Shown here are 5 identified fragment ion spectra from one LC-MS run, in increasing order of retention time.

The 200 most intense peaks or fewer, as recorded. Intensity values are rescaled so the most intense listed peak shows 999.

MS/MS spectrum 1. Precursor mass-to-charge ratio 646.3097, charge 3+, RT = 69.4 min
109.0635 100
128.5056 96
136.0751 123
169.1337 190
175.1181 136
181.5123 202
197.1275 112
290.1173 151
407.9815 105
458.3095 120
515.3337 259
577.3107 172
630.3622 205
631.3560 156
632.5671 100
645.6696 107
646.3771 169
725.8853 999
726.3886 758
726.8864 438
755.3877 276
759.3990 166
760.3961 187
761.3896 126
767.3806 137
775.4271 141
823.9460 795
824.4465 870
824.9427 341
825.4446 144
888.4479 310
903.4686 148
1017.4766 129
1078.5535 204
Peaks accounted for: y1 175.12; y4 458.31; y5 515.33; y6 630.36; y7 759.40; y8 888.45; y9 1017.48
Proposed sequence: EFKGEDLTEEEDGGIIR - 0.90

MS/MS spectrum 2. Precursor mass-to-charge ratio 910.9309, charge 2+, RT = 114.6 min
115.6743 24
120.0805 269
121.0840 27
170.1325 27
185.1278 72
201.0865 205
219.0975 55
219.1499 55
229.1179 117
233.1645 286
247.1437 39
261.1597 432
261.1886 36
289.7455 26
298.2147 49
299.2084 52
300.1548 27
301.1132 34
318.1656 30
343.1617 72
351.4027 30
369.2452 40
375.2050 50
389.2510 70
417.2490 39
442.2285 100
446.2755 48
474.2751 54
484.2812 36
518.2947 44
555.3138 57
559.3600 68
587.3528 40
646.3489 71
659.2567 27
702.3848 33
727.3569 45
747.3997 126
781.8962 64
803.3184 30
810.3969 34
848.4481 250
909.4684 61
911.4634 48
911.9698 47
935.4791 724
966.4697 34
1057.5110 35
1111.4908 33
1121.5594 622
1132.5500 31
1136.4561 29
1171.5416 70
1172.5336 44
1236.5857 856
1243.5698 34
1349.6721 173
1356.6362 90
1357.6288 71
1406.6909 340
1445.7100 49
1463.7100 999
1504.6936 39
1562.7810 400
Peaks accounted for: F immonium 120.08; F immonium M+1 121.08; b2 185.13; y2-18 201.09; y2 219.10; b3 298.21; y3-18 300.15; y3 318.17; b4 369.25; b5 484.28; b6 555.31; b8 727.36; b9-18 810.40; b12 1171.54; b14 1356.64; b14 M+1 1357.63
Proposed sequence: LALADAGDTVEDANFVEA - 0.90

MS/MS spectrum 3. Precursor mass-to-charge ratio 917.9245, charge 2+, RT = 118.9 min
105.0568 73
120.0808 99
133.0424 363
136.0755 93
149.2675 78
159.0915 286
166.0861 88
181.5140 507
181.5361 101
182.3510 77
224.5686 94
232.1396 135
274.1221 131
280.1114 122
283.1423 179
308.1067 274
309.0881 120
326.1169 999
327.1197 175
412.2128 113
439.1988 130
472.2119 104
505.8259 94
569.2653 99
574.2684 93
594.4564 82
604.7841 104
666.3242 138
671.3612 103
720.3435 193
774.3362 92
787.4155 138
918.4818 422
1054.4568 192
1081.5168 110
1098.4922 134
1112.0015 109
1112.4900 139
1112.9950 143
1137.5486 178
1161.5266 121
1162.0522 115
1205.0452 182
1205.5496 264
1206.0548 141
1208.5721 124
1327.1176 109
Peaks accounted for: F immonium 120.08; C(cam) immonium 133.04; Y immonium 136.08; y1 166.09; a2 283.14; y2-18 308.11; y2 326.12; y2 M+1 327.12; b4 439.20; b6 666.32; b7-17 720.34; y12 1098.49; b13 1137.55; b14 1208.57
Proposed sequence: YFAGNLASGGAAGATSLC(cam)F - 0.90

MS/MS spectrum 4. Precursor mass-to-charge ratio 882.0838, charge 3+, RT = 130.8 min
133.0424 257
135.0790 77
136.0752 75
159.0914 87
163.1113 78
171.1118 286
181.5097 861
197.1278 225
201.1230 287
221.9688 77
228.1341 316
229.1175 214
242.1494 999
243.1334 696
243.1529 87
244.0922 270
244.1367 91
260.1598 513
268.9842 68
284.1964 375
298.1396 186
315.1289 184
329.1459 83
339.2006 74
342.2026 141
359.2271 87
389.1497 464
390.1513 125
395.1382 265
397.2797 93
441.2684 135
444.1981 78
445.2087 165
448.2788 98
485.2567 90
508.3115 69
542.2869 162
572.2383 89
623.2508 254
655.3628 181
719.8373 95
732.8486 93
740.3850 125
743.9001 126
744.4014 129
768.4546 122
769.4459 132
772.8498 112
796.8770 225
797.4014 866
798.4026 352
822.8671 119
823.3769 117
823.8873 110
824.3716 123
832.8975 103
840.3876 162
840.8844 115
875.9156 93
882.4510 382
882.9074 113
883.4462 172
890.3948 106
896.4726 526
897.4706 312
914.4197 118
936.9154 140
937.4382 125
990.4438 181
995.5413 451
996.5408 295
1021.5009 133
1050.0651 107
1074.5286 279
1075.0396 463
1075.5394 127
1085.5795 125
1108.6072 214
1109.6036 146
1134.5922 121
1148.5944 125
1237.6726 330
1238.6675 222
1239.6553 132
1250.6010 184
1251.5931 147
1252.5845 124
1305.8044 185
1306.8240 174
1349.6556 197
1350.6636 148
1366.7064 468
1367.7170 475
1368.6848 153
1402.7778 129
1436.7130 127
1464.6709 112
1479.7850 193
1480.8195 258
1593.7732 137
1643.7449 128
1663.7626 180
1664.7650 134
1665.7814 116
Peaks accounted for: C(cam) immonium 133.04; a2 201.12; b2 229.12; y2-18 242.15; y2-17 243.13; y2-18 M+1 243.15; y2-17 M+1 244.14; y2 260.16; y3-17 342.20; y3 359.23; b3 389.15; b3 M+1 390.15; y5-17 542.29; b5 623.25; b14^2 772.85; b8 890.39; b17^2 936.92; b15 1643.74
Proposed sequence: DLC(cam)FSPGLMEASHVVNDVNEAVQL - 0.90

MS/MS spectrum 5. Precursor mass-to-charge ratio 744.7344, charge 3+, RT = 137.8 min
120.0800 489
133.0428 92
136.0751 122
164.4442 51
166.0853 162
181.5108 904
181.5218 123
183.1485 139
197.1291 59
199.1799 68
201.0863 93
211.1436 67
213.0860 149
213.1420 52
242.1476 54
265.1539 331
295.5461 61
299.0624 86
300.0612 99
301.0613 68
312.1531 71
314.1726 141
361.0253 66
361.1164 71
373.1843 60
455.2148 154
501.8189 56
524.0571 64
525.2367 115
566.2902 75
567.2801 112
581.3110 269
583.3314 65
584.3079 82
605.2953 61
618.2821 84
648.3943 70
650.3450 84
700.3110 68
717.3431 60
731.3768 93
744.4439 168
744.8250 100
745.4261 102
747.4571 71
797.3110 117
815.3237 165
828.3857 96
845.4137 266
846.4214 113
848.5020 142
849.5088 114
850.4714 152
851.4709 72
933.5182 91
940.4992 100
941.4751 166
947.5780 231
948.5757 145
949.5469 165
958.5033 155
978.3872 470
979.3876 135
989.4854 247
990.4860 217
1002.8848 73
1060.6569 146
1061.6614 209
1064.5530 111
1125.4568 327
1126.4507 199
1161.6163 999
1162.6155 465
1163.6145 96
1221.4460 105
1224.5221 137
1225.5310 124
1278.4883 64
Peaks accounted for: F immonium 120.08; y3^2 197.13; b2 242.15; b5-18 566.29; b5-17 567.28; y10^2 581.31; b5 584.31; y5 650.35; b6 731.38; b7-17 828.39; b7 845.41; b7 M+1 846.42; y7 850.47; y7 M+1 851.47; b8-18 940.50; b8-17 941.48; y8 949.55; b8 958.50; y9 1064.55; y10 1161.62; y10 M+1 1162.62; y10 M+2 1163.61
Proposed sequence: QLQDVFNLLPDVSLQEFVK - 0.99

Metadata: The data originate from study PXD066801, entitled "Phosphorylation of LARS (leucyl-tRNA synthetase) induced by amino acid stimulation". Source species: Homo sapiens. The study asks which post-translational modifications leucyl-tRNA synthetase (LARS) acquires when cells are stimulated with amino acids, linked to its lysosomal, mTORC1-activating role. FLAG-tagged LARS expressed in HEK293T cells was affinity-purified after 24 h amino acid starvation or after 1 h amino acid restimulation, and the LARS gel band was analysed for phosphorylation. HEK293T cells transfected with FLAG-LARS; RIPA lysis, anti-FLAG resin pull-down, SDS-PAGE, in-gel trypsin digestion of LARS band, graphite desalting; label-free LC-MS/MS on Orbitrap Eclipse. Sample conditions: strain: HEK293T; material: cells; genotype: overexpression of FLAG-tagged LARS; extract: anti-FLAG affinity purification, in-gel digest of LARS band. Digestion was done with trypsin. Mass spectrometer: Orbitrap Eclipse.